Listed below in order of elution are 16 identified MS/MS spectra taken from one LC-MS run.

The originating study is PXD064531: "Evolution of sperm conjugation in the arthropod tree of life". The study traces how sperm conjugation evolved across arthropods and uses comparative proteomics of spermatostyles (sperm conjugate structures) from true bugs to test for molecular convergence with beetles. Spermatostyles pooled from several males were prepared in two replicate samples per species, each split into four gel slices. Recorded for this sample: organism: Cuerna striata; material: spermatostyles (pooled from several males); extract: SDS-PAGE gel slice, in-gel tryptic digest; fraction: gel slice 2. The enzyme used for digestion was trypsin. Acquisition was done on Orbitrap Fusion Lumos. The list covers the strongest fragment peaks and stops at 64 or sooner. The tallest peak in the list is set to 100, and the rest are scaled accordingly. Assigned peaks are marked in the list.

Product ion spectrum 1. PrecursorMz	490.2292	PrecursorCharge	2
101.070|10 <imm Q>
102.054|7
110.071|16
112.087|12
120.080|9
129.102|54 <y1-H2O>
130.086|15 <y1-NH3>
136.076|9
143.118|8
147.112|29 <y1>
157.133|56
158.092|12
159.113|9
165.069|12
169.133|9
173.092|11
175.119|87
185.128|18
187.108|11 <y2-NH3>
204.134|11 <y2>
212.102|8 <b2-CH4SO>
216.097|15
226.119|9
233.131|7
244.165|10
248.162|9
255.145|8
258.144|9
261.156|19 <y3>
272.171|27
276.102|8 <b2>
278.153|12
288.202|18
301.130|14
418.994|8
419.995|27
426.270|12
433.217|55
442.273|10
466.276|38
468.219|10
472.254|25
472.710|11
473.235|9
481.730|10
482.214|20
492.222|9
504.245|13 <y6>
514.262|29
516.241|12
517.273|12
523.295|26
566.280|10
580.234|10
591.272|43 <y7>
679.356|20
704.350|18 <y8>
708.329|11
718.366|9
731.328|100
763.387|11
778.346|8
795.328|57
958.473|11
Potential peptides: {"M[Oxidation]QLSGADGGK": "90%"}
Bonds covered: 6 of 9; Residues whose order the peaks leave open: M1-Q2, G5-D7

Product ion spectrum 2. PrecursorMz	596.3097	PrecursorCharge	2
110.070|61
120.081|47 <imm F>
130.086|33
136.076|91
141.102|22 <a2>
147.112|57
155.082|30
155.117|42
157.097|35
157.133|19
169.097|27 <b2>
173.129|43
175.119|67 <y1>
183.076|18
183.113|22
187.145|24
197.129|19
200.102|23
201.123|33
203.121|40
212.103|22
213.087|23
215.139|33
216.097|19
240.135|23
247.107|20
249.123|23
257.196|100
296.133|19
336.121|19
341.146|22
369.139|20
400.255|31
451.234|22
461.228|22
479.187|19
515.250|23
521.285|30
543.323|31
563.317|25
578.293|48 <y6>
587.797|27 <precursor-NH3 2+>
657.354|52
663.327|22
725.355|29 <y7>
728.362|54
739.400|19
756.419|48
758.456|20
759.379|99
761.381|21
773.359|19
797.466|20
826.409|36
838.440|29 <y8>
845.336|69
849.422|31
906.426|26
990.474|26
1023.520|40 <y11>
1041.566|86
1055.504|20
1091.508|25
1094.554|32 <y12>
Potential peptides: {"PAGGALFGSSATR": "99%"}
Bonds covered: 6 of 12; Residues whose order the peaks leave open: G3-A5, G8-T12

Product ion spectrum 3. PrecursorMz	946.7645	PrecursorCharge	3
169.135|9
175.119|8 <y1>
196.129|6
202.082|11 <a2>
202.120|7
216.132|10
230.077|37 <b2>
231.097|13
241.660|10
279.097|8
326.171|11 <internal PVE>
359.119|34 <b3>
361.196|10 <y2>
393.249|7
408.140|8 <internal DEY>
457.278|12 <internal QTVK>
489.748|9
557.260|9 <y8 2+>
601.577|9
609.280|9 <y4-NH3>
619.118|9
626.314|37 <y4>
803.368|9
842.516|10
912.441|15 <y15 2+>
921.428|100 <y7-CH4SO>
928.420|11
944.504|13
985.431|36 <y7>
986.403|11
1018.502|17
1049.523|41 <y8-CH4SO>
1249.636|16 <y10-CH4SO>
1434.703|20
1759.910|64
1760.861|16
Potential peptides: {"NDEYDYSKPVEGQTVKPM[Oxidation]DQHWR": "90%"}
Bonds covered: 8 of 22; Residues whose order the peaks leave open: N1-D2, Y4-K8, P9-V15, P17-D19, Q20-H21

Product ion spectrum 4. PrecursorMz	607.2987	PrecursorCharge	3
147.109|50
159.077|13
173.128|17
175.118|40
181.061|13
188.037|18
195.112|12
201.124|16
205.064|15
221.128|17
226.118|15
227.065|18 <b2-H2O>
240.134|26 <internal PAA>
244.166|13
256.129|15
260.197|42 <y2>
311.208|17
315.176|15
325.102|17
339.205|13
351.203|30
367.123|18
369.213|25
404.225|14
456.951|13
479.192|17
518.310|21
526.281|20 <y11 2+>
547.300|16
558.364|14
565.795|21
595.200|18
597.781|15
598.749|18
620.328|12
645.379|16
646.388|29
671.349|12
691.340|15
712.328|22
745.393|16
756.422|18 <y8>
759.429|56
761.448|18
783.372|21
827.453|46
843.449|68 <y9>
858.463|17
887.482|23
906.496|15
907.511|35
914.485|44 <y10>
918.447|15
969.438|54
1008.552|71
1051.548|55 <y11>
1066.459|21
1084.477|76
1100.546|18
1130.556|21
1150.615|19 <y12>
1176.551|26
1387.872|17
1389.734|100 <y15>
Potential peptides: {"EDADPAAVHASGPGLGDIK": "90%"}
Bonds covered: 7 of 18; Residues whose order the peaks leave open: E1-D4, P5-A7, G12-D17, I18-K19

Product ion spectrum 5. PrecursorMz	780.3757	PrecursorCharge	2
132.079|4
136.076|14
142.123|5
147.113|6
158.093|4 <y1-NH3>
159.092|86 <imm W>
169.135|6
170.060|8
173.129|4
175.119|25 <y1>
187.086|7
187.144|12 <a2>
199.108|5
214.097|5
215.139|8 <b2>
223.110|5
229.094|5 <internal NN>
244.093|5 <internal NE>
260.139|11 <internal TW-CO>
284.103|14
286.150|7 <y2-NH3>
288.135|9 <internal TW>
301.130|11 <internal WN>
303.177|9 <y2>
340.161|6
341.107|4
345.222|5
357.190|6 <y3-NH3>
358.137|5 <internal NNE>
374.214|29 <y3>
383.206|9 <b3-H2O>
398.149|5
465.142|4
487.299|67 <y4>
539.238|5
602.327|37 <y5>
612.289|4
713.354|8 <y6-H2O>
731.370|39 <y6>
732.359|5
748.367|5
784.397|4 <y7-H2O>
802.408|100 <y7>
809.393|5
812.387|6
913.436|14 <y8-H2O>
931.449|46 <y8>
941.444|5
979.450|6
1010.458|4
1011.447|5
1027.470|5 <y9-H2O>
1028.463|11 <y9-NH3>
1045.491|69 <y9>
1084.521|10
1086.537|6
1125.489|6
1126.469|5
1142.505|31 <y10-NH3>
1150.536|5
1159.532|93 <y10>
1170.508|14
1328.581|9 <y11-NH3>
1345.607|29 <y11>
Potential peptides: {"LTWNNEAEDIAQR": "99%"}
Bonds covered: 11 of 12; Residues whose order the peaks leave open: L1-T2

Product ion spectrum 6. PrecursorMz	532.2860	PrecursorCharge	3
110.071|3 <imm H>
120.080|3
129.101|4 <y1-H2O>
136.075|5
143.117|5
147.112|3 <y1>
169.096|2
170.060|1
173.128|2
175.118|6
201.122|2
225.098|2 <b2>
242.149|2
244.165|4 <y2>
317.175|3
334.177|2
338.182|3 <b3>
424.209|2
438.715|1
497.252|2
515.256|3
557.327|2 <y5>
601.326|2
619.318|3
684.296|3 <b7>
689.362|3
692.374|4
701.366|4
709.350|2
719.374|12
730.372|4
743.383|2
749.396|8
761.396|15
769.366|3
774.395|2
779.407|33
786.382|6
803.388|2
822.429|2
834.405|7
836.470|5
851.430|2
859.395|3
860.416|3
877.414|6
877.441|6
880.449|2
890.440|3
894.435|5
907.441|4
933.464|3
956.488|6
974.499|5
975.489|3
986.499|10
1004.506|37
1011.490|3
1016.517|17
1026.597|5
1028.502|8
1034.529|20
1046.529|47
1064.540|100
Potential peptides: {"SHLSSDGILQIEAPK": "90%"}
Bonds covered: 6 of 14; Residues whose order the peaks leave open: S1-H2, S4-G7, I8-Q10, I11-A13

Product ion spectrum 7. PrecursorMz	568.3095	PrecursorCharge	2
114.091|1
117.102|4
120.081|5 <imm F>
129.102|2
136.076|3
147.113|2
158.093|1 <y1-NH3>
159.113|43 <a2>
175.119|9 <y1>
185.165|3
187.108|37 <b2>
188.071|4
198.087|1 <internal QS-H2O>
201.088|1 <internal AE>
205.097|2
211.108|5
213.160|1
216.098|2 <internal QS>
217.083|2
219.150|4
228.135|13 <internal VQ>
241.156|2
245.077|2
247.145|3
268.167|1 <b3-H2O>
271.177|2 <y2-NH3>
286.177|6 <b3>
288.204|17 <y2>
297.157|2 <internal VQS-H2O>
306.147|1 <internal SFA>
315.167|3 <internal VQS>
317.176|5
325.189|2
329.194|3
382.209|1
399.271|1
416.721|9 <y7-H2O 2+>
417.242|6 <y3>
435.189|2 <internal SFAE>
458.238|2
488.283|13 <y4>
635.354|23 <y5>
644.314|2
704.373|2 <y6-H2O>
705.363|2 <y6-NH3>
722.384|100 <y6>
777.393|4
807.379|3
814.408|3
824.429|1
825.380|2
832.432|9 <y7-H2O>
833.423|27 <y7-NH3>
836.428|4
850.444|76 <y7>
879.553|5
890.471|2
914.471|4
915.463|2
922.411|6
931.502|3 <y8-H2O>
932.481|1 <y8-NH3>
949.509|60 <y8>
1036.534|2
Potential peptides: {"SVVQSFAELR": "99%"}
Bonds covered: 8 of 9; Residues whose order the peaks leave open: S1-V2

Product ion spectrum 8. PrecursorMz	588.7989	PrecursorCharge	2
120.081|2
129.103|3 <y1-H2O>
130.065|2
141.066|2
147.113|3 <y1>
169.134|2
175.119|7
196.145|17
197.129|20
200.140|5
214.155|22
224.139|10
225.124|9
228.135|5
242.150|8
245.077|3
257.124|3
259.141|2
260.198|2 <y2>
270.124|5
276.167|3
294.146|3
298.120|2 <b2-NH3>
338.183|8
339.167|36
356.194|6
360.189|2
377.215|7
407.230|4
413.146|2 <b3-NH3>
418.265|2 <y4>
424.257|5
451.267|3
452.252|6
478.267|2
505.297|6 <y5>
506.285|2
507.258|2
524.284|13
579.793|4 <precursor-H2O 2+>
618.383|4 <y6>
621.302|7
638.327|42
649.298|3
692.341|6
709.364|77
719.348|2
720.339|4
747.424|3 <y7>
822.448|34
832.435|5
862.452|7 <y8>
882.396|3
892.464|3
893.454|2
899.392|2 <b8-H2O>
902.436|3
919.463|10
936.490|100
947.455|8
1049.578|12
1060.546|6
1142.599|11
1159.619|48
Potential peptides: {"QWDEISSALK": "90%"}
Bonds covered: 7 of 9; Residues whose order the peaks leave open: Q1-W2, S7-A8

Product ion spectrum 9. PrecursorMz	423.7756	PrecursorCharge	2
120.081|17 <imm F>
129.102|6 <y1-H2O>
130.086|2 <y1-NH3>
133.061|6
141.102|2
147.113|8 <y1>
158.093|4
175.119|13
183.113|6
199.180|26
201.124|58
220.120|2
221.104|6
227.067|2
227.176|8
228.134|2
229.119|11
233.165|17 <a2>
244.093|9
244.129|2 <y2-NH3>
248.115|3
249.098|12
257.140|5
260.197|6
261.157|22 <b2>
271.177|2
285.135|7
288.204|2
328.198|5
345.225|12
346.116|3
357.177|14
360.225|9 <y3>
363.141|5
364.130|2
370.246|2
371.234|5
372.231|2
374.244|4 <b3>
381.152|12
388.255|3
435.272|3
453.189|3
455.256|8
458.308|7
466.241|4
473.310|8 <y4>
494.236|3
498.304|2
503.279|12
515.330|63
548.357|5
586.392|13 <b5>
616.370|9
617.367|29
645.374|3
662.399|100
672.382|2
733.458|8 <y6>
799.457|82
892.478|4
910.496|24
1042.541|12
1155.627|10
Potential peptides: {"LFLLVNK": "90%"}
Bonds covered: 6 of 6; Residues whose order the peaks leave open: none
Probably co-isolated: LLDQHFGLGLR/3 at m/z 423.58, with y1 at 175.119, b2 at 227.176, y2 at 288.204, y3 at 345.225, y4 at 458.308, y5 at 515.330, y6 at 662.399, y7 at 799.457, y9 at 1042.541, y10 at 1155.627

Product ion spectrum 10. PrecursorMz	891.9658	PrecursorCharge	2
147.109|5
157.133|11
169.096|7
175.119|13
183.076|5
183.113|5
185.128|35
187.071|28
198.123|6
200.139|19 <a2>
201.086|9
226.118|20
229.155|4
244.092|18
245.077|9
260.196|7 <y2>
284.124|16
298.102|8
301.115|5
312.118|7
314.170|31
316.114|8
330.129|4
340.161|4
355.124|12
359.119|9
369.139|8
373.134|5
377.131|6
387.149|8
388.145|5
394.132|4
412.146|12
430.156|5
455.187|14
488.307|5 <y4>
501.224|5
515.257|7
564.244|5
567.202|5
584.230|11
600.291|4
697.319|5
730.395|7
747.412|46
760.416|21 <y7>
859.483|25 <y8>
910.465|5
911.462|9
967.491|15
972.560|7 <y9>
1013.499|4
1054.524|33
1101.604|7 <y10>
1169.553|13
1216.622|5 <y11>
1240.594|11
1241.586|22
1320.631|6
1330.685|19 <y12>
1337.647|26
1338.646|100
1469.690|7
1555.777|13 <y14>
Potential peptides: {"NIPQNDEIVSNADLLK": "99%"}
Bonds covered: 9 of 15; Residues whose order the peaks leave open: N1-I2, P3-Q4, S10-A12, D13-L14, L15-K16
Probably co-isolated: LAEMPADSGYPAYLGAR/2 at m/z 891.43, with y1 at 175.119, b2 at 185.128, b3 at 314.170, y7 at 747.412, y9 at 967.491, y10 at 1054.524, y11 at 1169.553, y12 at 1240.594, y13 at 1337.647

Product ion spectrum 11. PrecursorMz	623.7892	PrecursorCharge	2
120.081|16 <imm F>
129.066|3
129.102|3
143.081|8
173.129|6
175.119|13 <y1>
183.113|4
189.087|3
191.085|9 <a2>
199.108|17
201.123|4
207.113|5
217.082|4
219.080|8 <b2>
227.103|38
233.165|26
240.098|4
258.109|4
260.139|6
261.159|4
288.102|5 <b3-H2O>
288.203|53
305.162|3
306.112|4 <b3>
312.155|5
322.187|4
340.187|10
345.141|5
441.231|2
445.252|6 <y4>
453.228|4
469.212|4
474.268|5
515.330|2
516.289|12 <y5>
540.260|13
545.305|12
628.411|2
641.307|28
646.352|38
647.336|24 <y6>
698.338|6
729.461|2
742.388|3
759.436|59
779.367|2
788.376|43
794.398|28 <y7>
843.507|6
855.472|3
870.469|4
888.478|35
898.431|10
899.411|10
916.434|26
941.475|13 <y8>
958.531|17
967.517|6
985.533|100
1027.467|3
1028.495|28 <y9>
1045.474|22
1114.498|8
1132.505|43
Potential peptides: {"SMSFFMAGNVR": "99%"}
Bonds covered: 7 of 10; Residues whose order the peaks leave open: S1-M2, G8-V10
Probably co-isolated: FIPEITAADIR/2 at m/z 623.35, with b2 at 261.159, y2 at 288.203, y4 at 474.268, y5 at 545.305, y6 at 646.352, y7 at 759.436, y8 at 888.478, y9 at 985.533

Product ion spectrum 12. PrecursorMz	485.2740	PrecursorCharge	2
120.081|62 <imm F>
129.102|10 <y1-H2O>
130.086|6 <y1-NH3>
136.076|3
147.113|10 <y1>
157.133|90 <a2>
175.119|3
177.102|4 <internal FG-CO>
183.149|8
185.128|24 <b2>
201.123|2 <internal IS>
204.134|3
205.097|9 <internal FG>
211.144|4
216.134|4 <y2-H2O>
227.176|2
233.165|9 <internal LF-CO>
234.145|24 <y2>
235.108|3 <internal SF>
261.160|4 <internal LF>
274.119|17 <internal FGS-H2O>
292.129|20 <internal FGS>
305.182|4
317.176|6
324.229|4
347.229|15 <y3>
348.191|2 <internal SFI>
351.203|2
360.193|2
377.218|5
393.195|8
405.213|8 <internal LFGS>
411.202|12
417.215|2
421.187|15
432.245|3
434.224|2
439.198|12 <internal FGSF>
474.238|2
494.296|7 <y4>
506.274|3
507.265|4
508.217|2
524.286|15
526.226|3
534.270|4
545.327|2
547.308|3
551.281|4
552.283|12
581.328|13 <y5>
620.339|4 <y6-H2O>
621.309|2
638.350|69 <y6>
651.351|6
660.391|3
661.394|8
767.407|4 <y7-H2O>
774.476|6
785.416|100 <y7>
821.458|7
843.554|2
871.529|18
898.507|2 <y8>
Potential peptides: {"ALFGSFISK": "99%"}
Bonds covered: 8 of 8; Residues whose order the peaks leave open: none

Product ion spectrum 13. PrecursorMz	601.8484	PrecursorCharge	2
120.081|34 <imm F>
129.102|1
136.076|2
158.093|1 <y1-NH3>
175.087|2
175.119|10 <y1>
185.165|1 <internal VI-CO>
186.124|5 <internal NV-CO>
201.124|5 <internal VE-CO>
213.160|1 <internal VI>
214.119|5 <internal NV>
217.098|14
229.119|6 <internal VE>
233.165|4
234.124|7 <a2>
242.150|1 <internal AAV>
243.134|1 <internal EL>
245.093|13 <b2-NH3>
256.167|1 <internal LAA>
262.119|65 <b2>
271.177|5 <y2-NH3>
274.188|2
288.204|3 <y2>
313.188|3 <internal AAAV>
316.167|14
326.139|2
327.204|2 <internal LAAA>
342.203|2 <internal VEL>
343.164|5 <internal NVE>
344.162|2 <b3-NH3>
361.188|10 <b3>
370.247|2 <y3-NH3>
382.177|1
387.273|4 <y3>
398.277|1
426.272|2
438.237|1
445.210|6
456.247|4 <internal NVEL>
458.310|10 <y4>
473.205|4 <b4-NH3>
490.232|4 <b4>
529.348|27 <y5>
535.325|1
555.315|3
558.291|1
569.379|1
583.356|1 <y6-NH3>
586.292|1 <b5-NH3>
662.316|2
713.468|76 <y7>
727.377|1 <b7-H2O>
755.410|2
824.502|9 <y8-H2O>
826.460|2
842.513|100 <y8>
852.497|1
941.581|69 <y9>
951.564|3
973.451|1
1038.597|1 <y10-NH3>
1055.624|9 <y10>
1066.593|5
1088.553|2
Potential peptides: {"FNVELAAAVIR": "99%"}
Bonds covered: 9 of 10; Residues whose order the peaks leave open: L5-A6

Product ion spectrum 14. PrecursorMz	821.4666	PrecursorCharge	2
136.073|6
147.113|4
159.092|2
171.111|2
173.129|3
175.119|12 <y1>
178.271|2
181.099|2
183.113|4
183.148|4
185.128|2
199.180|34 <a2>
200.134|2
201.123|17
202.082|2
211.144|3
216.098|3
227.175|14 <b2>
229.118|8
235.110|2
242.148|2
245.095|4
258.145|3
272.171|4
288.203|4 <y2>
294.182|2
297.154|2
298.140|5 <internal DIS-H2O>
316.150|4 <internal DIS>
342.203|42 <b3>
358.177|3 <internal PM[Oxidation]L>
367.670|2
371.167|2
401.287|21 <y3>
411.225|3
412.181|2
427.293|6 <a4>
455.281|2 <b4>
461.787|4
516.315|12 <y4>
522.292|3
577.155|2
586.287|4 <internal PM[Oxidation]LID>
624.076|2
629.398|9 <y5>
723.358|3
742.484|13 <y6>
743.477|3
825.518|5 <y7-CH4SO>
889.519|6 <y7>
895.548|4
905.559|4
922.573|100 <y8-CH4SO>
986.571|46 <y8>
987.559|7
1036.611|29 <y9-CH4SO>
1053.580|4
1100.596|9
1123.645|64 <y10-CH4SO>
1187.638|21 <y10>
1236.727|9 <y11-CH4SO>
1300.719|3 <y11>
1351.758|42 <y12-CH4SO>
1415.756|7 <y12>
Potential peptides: {"LIDISNPM[Oxidation]LIDLIR": "99%"}
Bonds covered: 11 of 13; Residues whose order the peaks leave open: S5-N6

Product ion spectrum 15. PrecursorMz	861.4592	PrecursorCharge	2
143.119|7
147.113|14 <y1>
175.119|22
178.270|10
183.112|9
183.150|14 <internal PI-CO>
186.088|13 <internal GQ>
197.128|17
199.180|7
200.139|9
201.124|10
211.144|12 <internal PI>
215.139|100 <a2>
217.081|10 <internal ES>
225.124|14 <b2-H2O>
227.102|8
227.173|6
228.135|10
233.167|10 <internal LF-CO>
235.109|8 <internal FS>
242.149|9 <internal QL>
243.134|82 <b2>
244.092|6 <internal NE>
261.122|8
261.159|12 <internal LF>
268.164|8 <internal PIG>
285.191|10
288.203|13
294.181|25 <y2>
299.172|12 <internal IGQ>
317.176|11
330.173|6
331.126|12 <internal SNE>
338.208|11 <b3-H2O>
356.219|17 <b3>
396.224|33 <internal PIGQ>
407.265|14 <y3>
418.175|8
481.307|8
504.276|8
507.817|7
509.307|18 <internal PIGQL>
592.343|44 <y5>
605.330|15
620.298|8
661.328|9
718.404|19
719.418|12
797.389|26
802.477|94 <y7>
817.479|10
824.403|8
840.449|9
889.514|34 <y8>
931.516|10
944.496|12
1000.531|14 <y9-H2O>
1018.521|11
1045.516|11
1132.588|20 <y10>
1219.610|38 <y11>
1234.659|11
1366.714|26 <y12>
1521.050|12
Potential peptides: {"EILFSNESPIGQLFK": "99%"}
Bonds covered: 10 of 14; Residues whose order the peaks leave open: E1-I2, N6-E7, P9-I10, G11-Q12

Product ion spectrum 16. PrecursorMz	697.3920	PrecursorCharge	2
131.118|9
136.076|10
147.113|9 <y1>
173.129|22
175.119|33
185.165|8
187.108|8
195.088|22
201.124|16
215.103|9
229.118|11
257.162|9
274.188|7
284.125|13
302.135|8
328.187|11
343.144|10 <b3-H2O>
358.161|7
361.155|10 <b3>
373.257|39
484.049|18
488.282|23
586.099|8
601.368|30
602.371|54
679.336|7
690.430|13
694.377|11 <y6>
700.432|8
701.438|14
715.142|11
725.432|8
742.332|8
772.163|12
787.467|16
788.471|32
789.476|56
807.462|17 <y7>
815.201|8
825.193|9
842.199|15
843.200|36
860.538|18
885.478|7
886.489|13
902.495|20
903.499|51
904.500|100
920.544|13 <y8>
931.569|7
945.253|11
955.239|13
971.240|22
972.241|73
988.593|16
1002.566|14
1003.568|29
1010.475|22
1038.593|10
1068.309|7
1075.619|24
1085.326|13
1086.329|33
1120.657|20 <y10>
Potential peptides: {"LC[Carbamidomethyl]SLLLFEATVK": "90%"}
Bonds covered: 6 of 11; Residues whose order the peaks leave open: L1-C2, F7-V11